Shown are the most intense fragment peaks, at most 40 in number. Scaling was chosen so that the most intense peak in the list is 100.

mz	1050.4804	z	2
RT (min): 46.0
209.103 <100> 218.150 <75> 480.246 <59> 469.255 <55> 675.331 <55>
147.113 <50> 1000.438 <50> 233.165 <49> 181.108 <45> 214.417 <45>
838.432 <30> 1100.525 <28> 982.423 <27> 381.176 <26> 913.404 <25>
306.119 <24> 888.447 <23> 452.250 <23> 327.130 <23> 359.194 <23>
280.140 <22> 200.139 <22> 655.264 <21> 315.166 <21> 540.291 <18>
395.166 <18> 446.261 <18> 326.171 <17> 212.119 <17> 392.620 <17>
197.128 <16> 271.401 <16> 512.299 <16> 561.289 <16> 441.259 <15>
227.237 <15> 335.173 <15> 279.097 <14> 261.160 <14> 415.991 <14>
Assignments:
147.113 → y1+ +K
218.150 → y2+ +A
446.261 → y4+ +ID
561.289 → y5+ +D
675.331 → y6+ +N
888.447 → y8+ +NV
1100.525 → y10+ +PD
261.160 → b2+ +FI
469.255 → b4+ +AH
540.291 → b5+ +A
913.404 → b8+ +DEE
1000.438 → b9+ +S
200.139 → y2-H2O+
315.166 → y3-H2O+
982.423 → b9-H2O+
655.264 → b12-NH3++
233.165 → a2+
441.259 → a4+
512.299 → a5+
181.108 → internal AH-CO
209.103 → internal AH
280.140 → internal AHA
327.130 → internal PDN
395.166 → internal AHAD
Match: FIAHADEESPDNVNDIDAK (0.99)
Elemental formula: C89H134N24O35
Monoisotopic mass: 2098.9443 Da
Mass error: +0.9 ppm
Matched intensity: 69%
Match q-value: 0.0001
Protein: Protein SNQ2 (SNQ2, P32568)
Organism: Saccharomyces cerevisiae
Measured neutral mass: 2098.946 Da

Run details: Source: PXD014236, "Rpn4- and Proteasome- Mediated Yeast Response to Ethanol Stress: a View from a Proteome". The sample analysed here came from Saccharomyces cerevisiae. Sample conditions: medium: YPD. The protein sample was treated with trypsin for digestion. Instrument for these spectra: Q Exactive HF.